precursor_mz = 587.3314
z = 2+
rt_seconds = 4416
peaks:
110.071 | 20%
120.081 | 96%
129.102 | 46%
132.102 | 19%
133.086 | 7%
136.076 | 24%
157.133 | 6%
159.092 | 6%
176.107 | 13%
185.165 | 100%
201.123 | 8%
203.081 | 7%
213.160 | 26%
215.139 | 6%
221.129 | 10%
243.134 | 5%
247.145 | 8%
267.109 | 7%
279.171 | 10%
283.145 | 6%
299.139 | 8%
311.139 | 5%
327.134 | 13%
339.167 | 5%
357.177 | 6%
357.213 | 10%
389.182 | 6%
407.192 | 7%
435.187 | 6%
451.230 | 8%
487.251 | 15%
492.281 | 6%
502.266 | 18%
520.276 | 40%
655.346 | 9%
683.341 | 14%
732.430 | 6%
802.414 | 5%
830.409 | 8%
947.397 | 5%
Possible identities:
1. VILDKYYFL: probable
Modifications: none
Chemical formula: C60H88N10O14
Species: Homo sapiens
Peak assignments: 120.081 [imm. F]; 132.102 [y1]; 136.076 [imm. Y]; 185.165 [a2]; 213.160 [b2]; 279.171 [y2]; 283.145 [int(YF-28)]; 299.139 [int(YY-28)]; 311.139 [int(YF)]; 327.134 [int(YY)]; 357.213 [int(LDK)]; 407.192 [int(DKY)]; 520.276 [int(LDKY)]; 732.430 [b6]; 830.409 [y6-18]

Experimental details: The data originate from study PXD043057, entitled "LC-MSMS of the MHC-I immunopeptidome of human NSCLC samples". organism=Homo sapiens. The sample: material: lung tumor tissue; clinical group: non-small cell lung carcinoma; extract: MHC class I immunoprecipitation (W6/32), eluted peptides. Digestion: none; peptides measured without protease treatment. Instrument used: orbitrap.